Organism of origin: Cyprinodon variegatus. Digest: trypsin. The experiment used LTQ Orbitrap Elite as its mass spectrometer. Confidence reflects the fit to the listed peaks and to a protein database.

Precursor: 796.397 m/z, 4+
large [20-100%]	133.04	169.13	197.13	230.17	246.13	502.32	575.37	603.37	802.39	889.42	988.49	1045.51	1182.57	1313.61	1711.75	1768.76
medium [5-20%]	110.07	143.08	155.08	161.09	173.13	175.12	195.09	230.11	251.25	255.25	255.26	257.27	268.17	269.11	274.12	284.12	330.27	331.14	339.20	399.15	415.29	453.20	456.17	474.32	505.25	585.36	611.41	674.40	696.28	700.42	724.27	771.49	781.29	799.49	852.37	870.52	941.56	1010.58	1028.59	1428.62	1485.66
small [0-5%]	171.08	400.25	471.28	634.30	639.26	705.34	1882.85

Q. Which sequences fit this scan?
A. TSGK(tmt)PVAASLC(cam)IGPEGDMHGVSPAEC(cam)AVR (prob. 0.99)

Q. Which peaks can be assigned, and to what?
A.
* 110.07 = Imm-H
* 133.04 = Imm-C(cam)
* 143.08 = internal AA
* 155.08 = internal GP
* 161.09 = a2
* 169.13 = internal PV-CO
* 171.08 = b2-H2O
* 175.12 = y1
* 195.09 = internal HG
* 197.13 = internal PV
* 230.11 = internal AAS
* 230.17 = intact tag
* 246.13 = internal LC(cam)-CO
* 268.17 = internal PVA
* 269.11 = internal MH
* 274.12 = internal LC(cam)
* 284.12 = internal GPE
* 331.14 = internal C(cam)IG
* 339.20 = internal PVAA
* 399.15 = internal PEGD
* 400.25 = b6^2
* 415.29 = internal GK(tmt)
* 471.28 = b8^2
* 502.32 = internal SGK(tmt)
* 505.25 = y4
* 575.37 = a4
* 585.36 = b4-H2O
* 603.37 = b4
* 611.41 = internal GK(tmt)PV
* 634.30 = y5
* 700.42 = b5
* 705.34 = y6
* 771.49 = a6
* 799.49 = b6
* 802.39 = y7
* 870.52 = b7
* 889.42 = y8
* 941.56 = b8
* 988.49 = y9
* 1010.58 = b9-H2O
* 1028.59 = b9
* 1045.51 = y10
* 1182.57 = y11
* 1313.61 = y12
* 1485.66 = y14
* 1711.75 = y16
* 1768.76 = y17

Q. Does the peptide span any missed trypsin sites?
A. None present.